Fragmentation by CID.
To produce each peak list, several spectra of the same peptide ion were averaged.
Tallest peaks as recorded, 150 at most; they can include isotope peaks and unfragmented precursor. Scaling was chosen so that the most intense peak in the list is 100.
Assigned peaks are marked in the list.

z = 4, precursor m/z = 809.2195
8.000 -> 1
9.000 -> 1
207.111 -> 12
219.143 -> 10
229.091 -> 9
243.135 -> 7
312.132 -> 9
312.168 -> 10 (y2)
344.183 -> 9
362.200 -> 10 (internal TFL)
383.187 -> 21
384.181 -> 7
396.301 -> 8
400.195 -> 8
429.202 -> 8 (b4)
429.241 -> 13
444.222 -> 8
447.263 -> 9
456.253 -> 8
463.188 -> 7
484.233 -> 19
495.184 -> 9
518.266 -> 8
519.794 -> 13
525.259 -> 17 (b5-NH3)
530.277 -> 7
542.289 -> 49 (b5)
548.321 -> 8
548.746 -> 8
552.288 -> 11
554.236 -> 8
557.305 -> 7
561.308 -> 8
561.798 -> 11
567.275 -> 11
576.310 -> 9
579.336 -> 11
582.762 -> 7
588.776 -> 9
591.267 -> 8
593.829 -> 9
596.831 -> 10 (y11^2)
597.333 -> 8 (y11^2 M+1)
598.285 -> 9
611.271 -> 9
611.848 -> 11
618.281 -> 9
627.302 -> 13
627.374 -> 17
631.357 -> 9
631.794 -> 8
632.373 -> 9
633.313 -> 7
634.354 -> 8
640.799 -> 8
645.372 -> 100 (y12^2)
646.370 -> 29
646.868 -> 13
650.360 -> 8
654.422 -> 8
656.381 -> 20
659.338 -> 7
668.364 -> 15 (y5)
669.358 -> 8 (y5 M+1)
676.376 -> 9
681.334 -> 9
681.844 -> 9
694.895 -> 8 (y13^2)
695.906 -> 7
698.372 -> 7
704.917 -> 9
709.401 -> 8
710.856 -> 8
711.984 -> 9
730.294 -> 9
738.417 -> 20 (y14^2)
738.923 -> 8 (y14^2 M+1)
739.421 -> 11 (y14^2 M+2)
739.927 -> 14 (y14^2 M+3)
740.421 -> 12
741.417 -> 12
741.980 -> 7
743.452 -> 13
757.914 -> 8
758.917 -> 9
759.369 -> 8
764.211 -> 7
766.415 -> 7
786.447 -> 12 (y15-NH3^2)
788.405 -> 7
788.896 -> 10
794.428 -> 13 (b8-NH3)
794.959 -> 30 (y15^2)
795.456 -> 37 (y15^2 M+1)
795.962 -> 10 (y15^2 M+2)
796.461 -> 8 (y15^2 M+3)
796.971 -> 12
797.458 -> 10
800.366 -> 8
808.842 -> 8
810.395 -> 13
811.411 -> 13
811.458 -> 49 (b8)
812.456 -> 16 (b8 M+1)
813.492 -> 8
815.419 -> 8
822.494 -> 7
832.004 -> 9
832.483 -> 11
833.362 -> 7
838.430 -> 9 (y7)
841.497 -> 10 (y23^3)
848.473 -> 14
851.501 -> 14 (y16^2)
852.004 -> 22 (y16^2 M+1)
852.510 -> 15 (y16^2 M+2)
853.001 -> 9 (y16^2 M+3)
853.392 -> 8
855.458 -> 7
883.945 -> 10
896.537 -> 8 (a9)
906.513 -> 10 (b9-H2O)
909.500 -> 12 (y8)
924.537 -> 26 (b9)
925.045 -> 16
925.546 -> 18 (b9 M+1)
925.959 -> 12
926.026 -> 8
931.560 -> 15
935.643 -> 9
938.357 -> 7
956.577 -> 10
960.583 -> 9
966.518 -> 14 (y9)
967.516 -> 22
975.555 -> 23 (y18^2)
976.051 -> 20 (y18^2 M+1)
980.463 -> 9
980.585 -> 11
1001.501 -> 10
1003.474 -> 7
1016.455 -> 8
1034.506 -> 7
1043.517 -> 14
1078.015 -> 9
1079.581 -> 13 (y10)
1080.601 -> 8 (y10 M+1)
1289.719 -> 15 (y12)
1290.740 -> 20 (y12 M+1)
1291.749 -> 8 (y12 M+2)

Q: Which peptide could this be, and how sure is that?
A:
#1 LSNNLIGVLNFVTFLLSVPILGAGIWLGHR [99%]